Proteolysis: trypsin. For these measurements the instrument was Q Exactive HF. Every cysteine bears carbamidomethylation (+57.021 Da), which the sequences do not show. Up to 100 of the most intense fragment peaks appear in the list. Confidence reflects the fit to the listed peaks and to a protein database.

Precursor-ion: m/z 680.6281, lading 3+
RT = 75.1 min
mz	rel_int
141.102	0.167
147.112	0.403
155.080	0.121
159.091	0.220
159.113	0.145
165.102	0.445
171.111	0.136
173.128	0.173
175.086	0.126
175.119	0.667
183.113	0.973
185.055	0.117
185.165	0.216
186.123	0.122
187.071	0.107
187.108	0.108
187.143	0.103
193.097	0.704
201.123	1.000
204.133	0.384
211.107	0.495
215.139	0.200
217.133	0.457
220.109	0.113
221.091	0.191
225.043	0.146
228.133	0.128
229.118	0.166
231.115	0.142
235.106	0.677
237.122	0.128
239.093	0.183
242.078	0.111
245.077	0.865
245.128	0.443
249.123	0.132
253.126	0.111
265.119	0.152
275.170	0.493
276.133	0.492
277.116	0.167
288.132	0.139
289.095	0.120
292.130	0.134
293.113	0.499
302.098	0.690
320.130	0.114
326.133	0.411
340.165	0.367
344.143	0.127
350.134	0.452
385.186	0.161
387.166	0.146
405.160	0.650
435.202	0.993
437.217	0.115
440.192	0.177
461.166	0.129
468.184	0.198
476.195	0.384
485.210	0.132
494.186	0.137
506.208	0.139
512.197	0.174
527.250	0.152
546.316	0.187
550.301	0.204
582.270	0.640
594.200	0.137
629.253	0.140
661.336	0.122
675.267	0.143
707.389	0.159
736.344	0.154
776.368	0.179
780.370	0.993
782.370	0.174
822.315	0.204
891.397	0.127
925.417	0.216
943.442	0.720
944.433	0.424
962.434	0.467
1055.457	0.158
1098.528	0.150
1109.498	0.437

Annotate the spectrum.
147.112 y1 | 186.123 y2-H2O | 187.108 y2-NH3 | 201.123 a2 | 204.133 y2 | 211.107 b2-H2O | 229.118 b2 | 275.170 y3 | 289.095 int. CAG | 302.098 int. DEG | 326.133 b3-H2O | 340.165 y6++ | 344.143 b3 | 350.134 int. EGY | 405.160 int. PFC | 435.202 y4 | 476.195 int. PFCA | 506.208 int. TPFC | 512.197 b5-H2O | 582.270 y5 | 675.267 b6-H2O | 780.370 y7 | 822.315 b7 | 925.417 y8-H2O | 943.442 y8

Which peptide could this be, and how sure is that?
EVDEGYEFQYTPFCAGK (99%)

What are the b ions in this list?
b2, b3 and b7.